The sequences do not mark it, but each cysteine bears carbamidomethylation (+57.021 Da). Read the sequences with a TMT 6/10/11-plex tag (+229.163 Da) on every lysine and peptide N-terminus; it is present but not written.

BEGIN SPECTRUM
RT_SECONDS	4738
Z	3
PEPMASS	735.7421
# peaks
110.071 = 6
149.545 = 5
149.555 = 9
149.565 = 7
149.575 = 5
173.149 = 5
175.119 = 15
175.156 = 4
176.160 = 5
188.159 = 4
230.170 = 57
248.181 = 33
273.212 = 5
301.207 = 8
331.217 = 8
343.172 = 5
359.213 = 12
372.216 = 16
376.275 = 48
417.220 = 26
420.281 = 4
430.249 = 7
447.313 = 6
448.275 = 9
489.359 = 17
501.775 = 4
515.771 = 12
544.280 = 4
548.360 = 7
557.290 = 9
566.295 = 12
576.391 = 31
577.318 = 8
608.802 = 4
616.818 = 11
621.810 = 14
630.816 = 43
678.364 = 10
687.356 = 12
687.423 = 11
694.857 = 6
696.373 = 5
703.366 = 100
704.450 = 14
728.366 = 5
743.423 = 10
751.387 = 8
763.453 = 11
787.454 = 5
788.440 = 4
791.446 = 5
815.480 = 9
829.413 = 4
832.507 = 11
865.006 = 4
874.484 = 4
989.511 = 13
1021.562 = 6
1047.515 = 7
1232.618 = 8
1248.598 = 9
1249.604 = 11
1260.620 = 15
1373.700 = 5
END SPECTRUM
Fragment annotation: y1 at 376.275 | y2 at 489.359 | y3 at 576.391 | y4 at 704.450 | y5 at 832.507 | b4 at 743.423 | b4^2 at 372.216 | b7^2 at 515.771 | b8^2 at 566.295 | b9 at 1260.620 | b9^2 at 630.816 | b10 at 1373.700 | b10^2 at 687.356 | b11^2 at 751.387 | y4-NH3 at 687.423 | y5-NH3 at 815.480 | b8-H2O^2 at 557.290 | b9-H2O^2 at 621.810 | tag ion at 230.170
Candidates:
1. RLEDASETELQQSIK [firm]
Modifications: only the fixed ones; Share of listed intensity explained: 45%; Backbone bonds with an ion: 9 of 14
Likely interfering peptide: EAFTLM[+15.9949]DQNR, charge 2, m/z 735.37; its peaks: y1 at 175.119 | y3 at 417.220 | b2 at 430.249 | b3 at 577.318 | b4 at 678.364 | b5 at 791.446

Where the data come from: The sample analysed here came from Sus scrofa domesticus. Enzyme used for proteolysis: trypsin. Acquisition details: instrument Orbitrap Fusion, fragmentation HCD.